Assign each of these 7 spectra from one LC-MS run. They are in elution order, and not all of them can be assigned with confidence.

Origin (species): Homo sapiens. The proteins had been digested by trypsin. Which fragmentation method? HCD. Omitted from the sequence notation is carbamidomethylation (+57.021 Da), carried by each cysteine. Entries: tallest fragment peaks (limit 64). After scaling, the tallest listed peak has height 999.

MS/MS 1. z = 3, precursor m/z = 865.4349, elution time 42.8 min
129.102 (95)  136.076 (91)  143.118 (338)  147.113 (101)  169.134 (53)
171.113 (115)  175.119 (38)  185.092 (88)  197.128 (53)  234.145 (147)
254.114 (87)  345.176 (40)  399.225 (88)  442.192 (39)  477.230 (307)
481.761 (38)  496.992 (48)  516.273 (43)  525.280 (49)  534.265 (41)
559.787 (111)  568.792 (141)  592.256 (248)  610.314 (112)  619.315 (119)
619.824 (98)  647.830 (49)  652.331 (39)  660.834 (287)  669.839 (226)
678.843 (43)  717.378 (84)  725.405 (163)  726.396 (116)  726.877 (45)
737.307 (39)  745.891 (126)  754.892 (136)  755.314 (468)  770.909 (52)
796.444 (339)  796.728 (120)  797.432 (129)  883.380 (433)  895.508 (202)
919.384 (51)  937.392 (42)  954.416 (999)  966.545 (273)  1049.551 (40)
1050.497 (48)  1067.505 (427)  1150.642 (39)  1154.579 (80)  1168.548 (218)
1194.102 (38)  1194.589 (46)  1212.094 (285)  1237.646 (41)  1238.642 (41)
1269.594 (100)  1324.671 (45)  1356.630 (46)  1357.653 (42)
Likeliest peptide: (ac)-AVPVLKMDAPSSSTTLAQYDNESK, probability 65%; AVPVLK(ac)MDAPSSSTTLAQYDNESK, probability 25%
Positional isomers that this scan does not fully resolve.
Fragment ions under the best match: 954.416 = y8+; 755.314 = y6+; 883.380 = y7+; 1067.505 = y9+; 477.230 = y4+; 592.256 = y5+; 1168.548 = y10+; 234.145 = y2+; 147.113 = y1+; 1269.594 = y11+; 619.824 = b12++; 129.102 = y1-H2O+; 136.076 = Y immonium; 185.092 = int(PS); 169.134 = int(VP-CO); 197.128 = int(VP); 1356.630 = y12+; 937.392 = y8-NH3+; 1238.642 = b12+; 345.176 = y3-H2O+; 737.307 = y6-H2O+; 442.192 = y7++

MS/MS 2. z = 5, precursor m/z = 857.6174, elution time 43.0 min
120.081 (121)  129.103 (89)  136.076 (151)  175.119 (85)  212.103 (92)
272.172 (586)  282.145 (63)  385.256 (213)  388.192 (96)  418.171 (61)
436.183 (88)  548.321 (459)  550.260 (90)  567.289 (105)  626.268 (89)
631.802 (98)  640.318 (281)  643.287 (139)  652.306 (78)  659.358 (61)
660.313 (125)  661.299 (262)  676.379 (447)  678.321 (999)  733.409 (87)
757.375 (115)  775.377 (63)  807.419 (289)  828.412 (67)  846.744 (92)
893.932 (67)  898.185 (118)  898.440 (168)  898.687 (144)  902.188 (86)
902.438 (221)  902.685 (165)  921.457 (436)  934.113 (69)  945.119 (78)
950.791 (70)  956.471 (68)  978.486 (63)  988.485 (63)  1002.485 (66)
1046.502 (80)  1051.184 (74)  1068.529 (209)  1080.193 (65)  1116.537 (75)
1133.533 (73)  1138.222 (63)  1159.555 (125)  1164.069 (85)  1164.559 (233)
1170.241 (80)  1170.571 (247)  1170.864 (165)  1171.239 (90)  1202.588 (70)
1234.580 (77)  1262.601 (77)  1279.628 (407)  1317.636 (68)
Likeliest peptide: KNYGSQPPSSSTSLAQYDSNSKKIYGSQPNFNMQYIPR as its M+1 isotope, probability 85%
Residues the ladder does not order: K1-S5, P8-S10, L14-K22, K23-Q28, P29-N30
Fragment ions: 678.321 = b6+; 272.172 = y2+; 548.321 = y4+; 676.379 = y5+; 921.457 = y7+; 1279.628 = y10+; 807.419 = y6+; 640.318 = y10++; 661.299 = b13++; 1170.571 = y31+++ 13C; 1164.559 = b22++; 385.256 = y3+; 1068.529 = y8+; 136.076 = Y immonium; 660.313 = b6-H2O+; 1159.555 = b32+++; 120.081 = F immonium; 757.375 = b7-H2O+; 631.802 = y10-NH3++; 388.192 = b7++; 212.103 = int(PN); 550.260 = b5+; 436.183 = int(YGSQ); 175.119 = y1+; 1046.502 = b10+; 1170.241 = y31+++; 652.306 = b13-H2O++; 1234.580 = b12+; 1262.601 = y10-NH3+; 1133.533 = b11+; 1202.588 = y32+++; 282.145 = int(PPS); 775.377 = b7+; 978.486 = y16++; 659.358 = y5-NH3+

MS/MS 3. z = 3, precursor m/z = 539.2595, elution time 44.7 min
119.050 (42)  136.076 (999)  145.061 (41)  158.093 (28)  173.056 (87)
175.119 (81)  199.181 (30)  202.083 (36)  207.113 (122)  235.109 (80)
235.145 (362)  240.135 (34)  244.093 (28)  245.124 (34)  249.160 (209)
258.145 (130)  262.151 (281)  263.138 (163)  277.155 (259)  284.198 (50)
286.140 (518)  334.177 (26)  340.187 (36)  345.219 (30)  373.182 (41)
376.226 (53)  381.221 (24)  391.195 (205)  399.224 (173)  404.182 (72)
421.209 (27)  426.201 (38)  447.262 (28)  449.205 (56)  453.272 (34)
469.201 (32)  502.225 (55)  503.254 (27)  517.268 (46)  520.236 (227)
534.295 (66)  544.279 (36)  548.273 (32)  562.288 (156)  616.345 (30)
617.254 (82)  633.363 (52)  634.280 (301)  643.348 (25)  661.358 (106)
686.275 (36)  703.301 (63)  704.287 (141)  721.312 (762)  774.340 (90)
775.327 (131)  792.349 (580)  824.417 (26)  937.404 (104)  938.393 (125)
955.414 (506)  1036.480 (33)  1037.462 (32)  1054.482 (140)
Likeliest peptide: DGLLYVYASNEESR, probability 99%
Residues the ladder does not order: D1-G2
Fragment ions: 136.076 = Y immonium; 721.312 = y6+; 792.349 = y7+; 286.140 = b3+; 955.414 = y8+; 235.145 = int(YV-CO); 634.280 = y5+; 262.151 = y2+; 277.155 = int(LY); 520.236 = y4+; 249.160 = int(LY-CO); 391.195 = y3+; 399.224 = b4+; 263.138 = int(YV); 562.288 = b5+; 704.287 = y6-NH3+; 1054.482 = y9+; 775.327 = y7-NH3+; 258.145 = a3+; 938.393 = y8-NH3+; 207.113 = int(YA-CO); 661.358 = b6+; 937.404 = y8-H2O+; 774.340 = y7-H2O+; 173.056 = b2+; 617.254 = y5-NH3+; 175.119 = y1+; 235.109 = int(YA); 534.295 = a5+; 703.301 = y6-H2O+; 502.225 = y4-H2O+; 376.226 = int(LYV); 633.363 = a6+; 284.198 = int(GLL); 373.182 = y3-H2O+; 145.061 = a2+; 426.201 = int(YVY); 544.279 = b5-H2O+; 202.083 = int(SN); 245.124 = y2-NH3+; 1036.480 = y9-H2O+; 1037.462 = y9-NH3+; 469.201 = y8-H2O++; 158.093 = y1-NH3+; 447.262 = int(GLLY); 244.093 = int(NE); 421.209 = int(VYAS); 334.177 = int(VYA); 824.417 = b7+; 643.348 = b6-H2O+

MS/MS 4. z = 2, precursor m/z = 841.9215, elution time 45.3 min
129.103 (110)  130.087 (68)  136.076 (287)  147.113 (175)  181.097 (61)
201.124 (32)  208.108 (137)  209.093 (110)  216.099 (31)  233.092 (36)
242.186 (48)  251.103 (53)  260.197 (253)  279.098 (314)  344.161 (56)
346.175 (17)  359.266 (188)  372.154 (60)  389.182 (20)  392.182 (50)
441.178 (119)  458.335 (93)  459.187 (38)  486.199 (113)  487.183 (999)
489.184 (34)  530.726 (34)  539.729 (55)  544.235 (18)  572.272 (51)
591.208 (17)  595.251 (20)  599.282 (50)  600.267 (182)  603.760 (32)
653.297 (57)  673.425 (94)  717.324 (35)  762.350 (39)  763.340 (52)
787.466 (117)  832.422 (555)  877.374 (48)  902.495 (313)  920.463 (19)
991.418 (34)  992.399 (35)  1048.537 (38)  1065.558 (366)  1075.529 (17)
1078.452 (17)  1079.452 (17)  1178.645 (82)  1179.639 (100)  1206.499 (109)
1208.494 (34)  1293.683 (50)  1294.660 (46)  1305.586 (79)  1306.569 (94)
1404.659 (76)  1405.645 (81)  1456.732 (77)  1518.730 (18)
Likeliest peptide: QPYDLYDNSQVVLK as its M+1 isotope, probability 90%
Residues the ladder does not order: Q1-P2, S9-Q10
Fragment ions: 487.183 = b4-NH3+; 832.422 = p-H2O++; 1065.558 = y9+; 279.098 = int(YD); 902.495 = y8+; 136.076 = Y immonium; 260.197 = y2+; 359.266 = y3+; 600.267 = b5-NH3+; 147.113 = y1+; 208.108 = b2-H2O+; 787.466 = y7+; 486.199 = b4-H2O+; 209.093 = b2-NH3+; 129.103 = y1-H2O+; 1206.499 = b10-H2O+; 1179.639 = y10+ 13C; 1306.569 = b11-NH3+; 673.425 = y6+; 458.335 = y4+; 1178.645 = y10+; 1305.586 = b11-H2O+; 1456.732 = y12+; 130.087 = y1-NH3+; 372.154 = b3-NH3+; 251.103 = int(YD-CO); 599.282 = b5-H2O+; 392.182 = int(YDL); 877.374 = b7-H2O+; 242.186 = y2-H2O+; 762.350 = b6-H2O+; 1048.537 = y9-NH3+; 992.399 = b8-NH3+; 991.418 = b8-H2O+; 216.099 = int(SQ); 389.182 = b3+; 1079.452 = b9-H2O+ 13C; 1078.452 = b9-H2O+

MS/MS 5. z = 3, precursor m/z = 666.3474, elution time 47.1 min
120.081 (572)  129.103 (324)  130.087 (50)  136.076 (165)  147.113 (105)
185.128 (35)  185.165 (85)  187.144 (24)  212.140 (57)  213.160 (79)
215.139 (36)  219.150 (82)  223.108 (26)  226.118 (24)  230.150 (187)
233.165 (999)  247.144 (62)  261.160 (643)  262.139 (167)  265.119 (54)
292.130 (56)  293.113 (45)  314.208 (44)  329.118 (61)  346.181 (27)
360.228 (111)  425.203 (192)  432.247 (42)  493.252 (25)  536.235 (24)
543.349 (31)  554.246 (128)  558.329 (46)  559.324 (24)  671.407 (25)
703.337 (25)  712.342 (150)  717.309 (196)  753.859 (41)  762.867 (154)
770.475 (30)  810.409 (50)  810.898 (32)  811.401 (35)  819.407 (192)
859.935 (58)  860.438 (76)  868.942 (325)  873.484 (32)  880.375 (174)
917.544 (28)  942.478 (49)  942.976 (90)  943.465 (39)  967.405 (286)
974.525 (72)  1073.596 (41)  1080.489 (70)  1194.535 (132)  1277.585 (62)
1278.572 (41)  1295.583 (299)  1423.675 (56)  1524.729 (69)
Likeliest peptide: LFVLTKTNLSYYEYDK, probability 99%
Residues the ladder does not order: none
Fragment ions: 233.165 = a2+; 261.160 = b2+; 120.081 = F immonium; 868.942 = y14++; 129.103 = y1-H2O+; 1295.583 = y10+; 967.405 = y7+; 717.309 = y5+; 425.203 = y3+; 819.407 = y13++; 230.150 = int(TK); 880.375 = y6+; 262.139 = y2+; 136.076 = Y immonium; 762.867 = y12++; 712.342 = y11++; 1194.535 = y9+; 554.246 = y4+; 360.228 = b3+; 147.113 = y1+; 942.976 = y15++ 13C; 185.165 = int(VL-CO); 219.150 = int(FV-CO); 213.160 = int(VL); 860.438 = b14-NH3++ 13C; 1080.489 = y8+; 1524.729 = y12+; 247.144 = int(FV); 859.935 = b14-NH3++; 212.140 = int(TK-H2O); 1423.675 = y11+; 265.119 = int(YE-CO); 130.087 = y1-NH3+; 810.409 = y13-H2O++; 942.478 = y15++; 293.113 = int(YE); 314.208 = int(VLT); 753.859 = y12-H2O++; 215.139 = int(LT); 811.401 = y13-NH3++ 13C; 810.898 = y13-NH3++; 917.544 = b8+; 703.337 = y11-H2O++; 187.144 = int(LT-CO); 536.235 = y4-H2O+

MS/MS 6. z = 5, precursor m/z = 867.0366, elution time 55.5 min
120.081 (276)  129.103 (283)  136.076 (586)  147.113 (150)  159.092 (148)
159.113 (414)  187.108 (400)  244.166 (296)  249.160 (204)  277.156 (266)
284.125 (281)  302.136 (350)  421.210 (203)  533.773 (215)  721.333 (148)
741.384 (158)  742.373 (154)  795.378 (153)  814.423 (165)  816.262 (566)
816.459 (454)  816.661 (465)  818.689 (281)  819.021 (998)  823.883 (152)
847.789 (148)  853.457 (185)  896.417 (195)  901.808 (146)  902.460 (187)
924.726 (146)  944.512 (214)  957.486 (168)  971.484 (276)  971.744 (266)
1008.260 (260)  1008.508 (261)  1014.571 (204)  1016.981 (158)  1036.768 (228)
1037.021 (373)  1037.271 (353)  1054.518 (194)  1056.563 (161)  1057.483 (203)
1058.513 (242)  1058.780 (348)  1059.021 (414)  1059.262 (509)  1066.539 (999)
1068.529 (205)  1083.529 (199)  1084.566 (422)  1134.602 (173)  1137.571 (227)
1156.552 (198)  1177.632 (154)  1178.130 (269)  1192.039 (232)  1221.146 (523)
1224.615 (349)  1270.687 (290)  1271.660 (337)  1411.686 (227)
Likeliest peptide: VSDFGMTRYVLDDQYVSSVGTKFPVKWSAPEVFHYFK as its M+1 isotope, probability 90%
Residues the ladder does not order: V1-S2, F4-Y9, L11-Q14, S18-V19, G20-W27, P30-V32, F33-F36
Fragment ions: 1066.539 = y8+; 136.076 = Y immonium; 1221.146 = y21++; 1084.566 = y18++; 159.113 = a2+; 187.108 = b2+; 302.136 = b3+; 1224.615 = y10+; 1270.687 = y22++; 129.103 = y1-H2O+; 284.125 = b3-H2O+; 120.081 = F immonium; 1178.130 = y20++ 13C; 277.156 = y2-NH3+; 1137.571 = y9+; 533.773 = y8++; 1057.483 = b9+; 1156.552 = b10+; 814.423 = y21+++; 741.384 = y5+; 1177.632 = y20++; 147.113 = y1+; 159.092 = W immonium; 901.808 = y23+++

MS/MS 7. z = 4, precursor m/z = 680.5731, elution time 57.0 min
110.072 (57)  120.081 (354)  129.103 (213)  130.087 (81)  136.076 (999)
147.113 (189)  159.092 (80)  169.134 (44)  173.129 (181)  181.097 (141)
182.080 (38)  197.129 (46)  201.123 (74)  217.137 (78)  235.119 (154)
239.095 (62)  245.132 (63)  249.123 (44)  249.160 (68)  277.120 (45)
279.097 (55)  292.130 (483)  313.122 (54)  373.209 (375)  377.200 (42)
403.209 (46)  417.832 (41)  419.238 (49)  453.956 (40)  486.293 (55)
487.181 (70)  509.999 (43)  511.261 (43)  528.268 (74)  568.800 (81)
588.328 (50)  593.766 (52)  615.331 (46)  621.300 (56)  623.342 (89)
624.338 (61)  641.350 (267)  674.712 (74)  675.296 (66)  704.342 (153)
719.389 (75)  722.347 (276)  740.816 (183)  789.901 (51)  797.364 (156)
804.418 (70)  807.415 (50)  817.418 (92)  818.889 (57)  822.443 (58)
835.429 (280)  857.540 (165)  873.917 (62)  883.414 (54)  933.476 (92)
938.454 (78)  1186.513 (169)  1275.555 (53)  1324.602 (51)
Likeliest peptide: PHLASDTIYQIMYSCWHELPEK as its M+1 isotope, probability 70%; PHLASDTIYQ(deam)IMYSCWHELPEK, probability 15%
The extra dalton could be deamidation or an isotope peak.
Fragment ions under the best match: 136.076 = Y immonium; 373.209 = y3+; 835.429 = b8+; 722.347 = b7+; 129.103 = y1-H2O+; 147.113 = y1+; 235.119 = b2+; 704.342 = b7-H2O+; 817.418 = b8-H2O+; 130.087 = y1-NH3+; 159.092 = W immonium; 110.072 = H immonium; 621.300 = b6+; 486.293 = y4+; 419.238 = b4+; 615.331 = y5+